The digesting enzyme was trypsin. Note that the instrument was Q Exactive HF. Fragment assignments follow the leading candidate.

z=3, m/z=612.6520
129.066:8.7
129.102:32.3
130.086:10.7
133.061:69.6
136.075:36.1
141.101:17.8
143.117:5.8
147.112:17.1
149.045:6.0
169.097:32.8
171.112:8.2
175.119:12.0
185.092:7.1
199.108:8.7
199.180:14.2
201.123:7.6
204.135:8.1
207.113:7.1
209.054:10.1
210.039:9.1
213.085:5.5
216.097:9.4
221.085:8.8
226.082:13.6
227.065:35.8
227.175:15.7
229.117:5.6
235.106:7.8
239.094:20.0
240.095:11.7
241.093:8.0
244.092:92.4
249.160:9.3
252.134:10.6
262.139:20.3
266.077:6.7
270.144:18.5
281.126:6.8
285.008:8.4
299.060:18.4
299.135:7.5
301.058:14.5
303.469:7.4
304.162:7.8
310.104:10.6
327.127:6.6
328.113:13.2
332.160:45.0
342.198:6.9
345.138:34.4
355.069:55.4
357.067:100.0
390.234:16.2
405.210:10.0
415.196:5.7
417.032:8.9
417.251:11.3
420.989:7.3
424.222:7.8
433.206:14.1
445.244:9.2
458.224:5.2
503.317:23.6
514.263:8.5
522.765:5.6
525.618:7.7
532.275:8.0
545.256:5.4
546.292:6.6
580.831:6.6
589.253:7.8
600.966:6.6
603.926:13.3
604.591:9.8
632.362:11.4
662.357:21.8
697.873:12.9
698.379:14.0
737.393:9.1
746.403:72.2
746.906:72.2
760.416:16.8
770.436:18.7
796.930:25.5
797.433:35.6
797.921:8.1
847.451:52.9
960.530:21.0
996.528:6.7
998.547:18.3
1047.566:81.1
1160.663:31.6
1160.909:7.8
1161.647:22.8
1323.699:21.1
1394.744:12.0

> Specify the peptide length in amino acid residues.
16 residues.

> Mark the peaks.
* 147.112 = y1
* 262.139 = y2
* 390.234 = y3
* 503.317 = y4
* 632.362 = y5
* 760.416 = y6
* 847.451 = y7
* 424.222 = y7^2
* 960.530 = y8
* 1047.566 = y9
* 1160.663 = y10
* 580.831 = y10^2
* 1323.699 = y11
* 662.357 = y11^2
* 1394.744 = y12
* 697.873 = y12^2
* 746.403 = y13^2
* 796.930 = y14^2
* 244.092 = b2
* 345.138 = b3
* 129.102 = y1-18
* 130.086 = y1-17
* 737.393 = y13-18^2
* 226.082 = b2-18
* 227.065 = b2-17
* 327.127 = b3-18
* 328.113 = b3-17
* 216.097 = a2
* 141.101 = int. PA-28
* 169.097 = int. PA
* 171.112 = int. TP-28
* 199.108 = int. TP
* 201.123 = int. LS
* 207.113 = int. AY-28
* 235.106 = int. AY
* 252.134 = int. TPA-18
* 270.144 = int. TPA
* 332.160 = int. PAY
* 433.206 = int. TPAY
* 445.244 = int. PAYL
* 458.224 = int. LSQE
* 532.275 = int. PAYLS
* 136.075 = Imm-Y
* 698.379 = y12^2 13C
* 746.906 = y13^2 13C
* 797.433 = y14^2 13C

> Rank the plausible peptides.
DQTPAYLSLSQELKDK (confident)

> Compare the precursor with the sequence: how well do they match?
The expected m/z is 612.6510, making the error +1.6 ppm.

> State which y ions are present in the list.
y1, y2, y3, y4, y5, y6, y7, y8, y9, y10, y11, y12, y13 and y14.